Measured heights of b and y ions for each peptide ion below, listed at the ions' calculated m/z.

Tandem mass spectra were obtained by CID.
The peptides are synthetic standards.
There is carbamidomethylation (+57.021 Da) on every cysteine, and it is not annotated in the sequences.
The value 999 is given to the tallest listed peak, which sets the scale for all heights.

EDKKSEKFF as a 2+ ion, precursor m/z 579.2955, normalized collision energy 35
313.155	50	y2+
423.222	10	b7++
441.250	20	y3+
457.261	180	y7++
496.756	100	b8++
501.267	10	b4+
514.774	60	y8++
570.292	999	y4+
657.324	30	y5+
717.341	10	b6+
785.419	40	y6+
845.436	30	b7+

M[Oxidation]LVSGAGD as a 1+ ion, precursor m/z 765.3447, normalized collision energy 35
261.127	80	b2+
262.103	10	y3+
319.125	20	y4+
360.195	400	b3+
406.157	480	y5+
447.227	110	b4+
504.249	120	b5+
505.225	300	y6+
575.286	999	b6+
618.309	10	y7+
632.307	320	b7+

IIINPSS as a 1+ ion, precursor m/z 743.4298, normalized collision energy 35
227.175	160	b2+
290.135	460	y3+
340.259	80	b3+
404.178	430	y4+
454.302	999	b4+
517.262	290	y5+
551.355	110	b5+
630.346	50	y6+
638.387	260	b6+

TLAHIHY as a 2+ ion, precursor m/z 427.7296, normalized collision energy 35
182.081	90	y1+
215.139	300	b2+
285.145	30	y4++
286.176	60	b3+
319.140	110	y2+
320.664	390	y5++
337.193	290	b6++
377.206	140	y6++
432.224	50	y3+
536.319	40	b5+
569.283	200	y4+
640.320	999	y5+
673.378	160	b6+
753.404	10	y6+

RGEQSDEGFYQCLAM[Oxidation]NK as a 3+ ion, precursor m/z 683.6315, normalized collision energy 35
261.156	120	y2+
343.172	20	b3+
376.675	80	y6++
408.191	430	y3+
430.181	30	b8++
440.704	130	y7++
471.231	40	b4+
479.228	519	y4+
503.715	360	b9++
522.236	340	y8++
558.263	30	b5+
585.247	539	b10++
592.312	260	y5+
595.770	70	y9++
624.281	70	y10++
649.276	320	b11++
673.290	70	b6+
729.291	519	b12++
752.343	500	y6+
785.833	749	b13++
789.832	20	y13++
802.333	120	b7+
821.352	999	b14++
853.861	10	y14++
859.354	180	b8+
880.402	360	y7+
894.869	849	b15++
951.891	430	b16++
1006.422	619	b9+
1043.465	170	y8+
1169.486	140	b10+
1297.544	50	b11+

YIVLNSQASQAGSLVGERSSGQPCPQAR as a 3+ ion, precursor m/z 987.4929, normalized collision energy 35
376.223	90	b3+
471.267	20	y4+
489.307	30	b4+
603.350	30	b5+
622.302	60	y11++
686.823	20	y12++
690.382	30	b6+
715.334	360	y13++
728.351	110	y6+
764.868	60	y14++
818.441	50	b7+
821.410	50	y15++
856.409	90	y7+
864.926	80	y16++
889.478	170	b8+
893.437	310	y17++
913.431	30	y8+
928.955	310	y18++
937.492	30	b18++
976.510	50	b9+
1000.463	20	y9+
1036.500	579	y20++
1053.035	10	b21++
1072.019	609	y21++
1087.495	40	y10+
1104.568	30	b10+
1117.064	70	b22++
1136.048	400	y22++
1175.605	40	b11+
1179.564	709	y23++
1232.627	20	b12+
1236.586	999	y24++
1243.596	10	y11+
1245.606	30	b24++
1293.128	659	y25++
1294.132	360	b25++
1342.662	430	y26++
1531.812	20	b15+

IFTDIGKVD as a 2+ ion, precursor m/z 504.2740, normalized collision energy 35
233.113	390	y2+
261.160	370	b2+
361.208	40	y3+
362.207	110	b3+
374.198	30	y7++
388.221	20	b7++
418.230	330	y4+
437.755	90	b8++
447.732	30	y8++
477.234	110	b4+
531.314	120	y5+
590.318	170	b5+
646.341	160	y6+
647.340	80	b6+
747.388	999	y7+
775.435	110	b7+
874.503	160	b8+
894.457	40	y8+

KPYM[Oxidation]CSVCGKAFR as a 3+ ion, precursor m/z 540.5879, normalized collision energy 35
175.119	49	y1+
226.155	65	b2+
261.163	33	y4++
289.674	49	y5++
322.187	33	y2+
369.689	246	y6++
389.218	33	b3+
392.162	49	b6++
393.224	180	y3+
419.224	65	y7++
441.696	33	b7++
462.740	82	y8++
521.319	147	y4+
578.341	311	y5+
614.270	16	b10++
616.273	180	y10++
649.788	33	b11++
696.284	33	b5+
697.804	328	y11++
723.322	49	b12++
738.372	410	y6+
746.331	999	y12++
783.316	65	b6+
837.440	65	y7+
882.385	115	b7+
1042.416	16	b8+

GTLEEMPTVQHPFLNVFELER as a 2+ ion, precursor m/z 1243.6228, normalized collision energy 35
417.246	20	y3+
530.246	10	b5+
546.288	20	y4+
661.286	20	b6+
693.357	60	y5+
792.425	40	y6+
814.433	10	y13++
906.468	100	y7+
913.483	390	y15++
958.455	40	b9+
979.004	210	y16++
1019.552	60	y8+
1043.525	70	y17++
1086.514	40	b10+
1108.046	40	y18++
1164.588	40	y19++
1166.620	50	y9+
1223.573	290	b11+
1263.673	999	y10+
1320.625	10	b12+
1400.732	460	y11+
1467.694	30	b13+
1528.791	300	y12+
1580.778	60	b14+
1627.859	80	y13+
1694.821	30	b15+
1728.907	40	y14+
1793.889	50	b16+
1825.960	390	y15+
1940.958	20	b17+
1957.000	30	y16+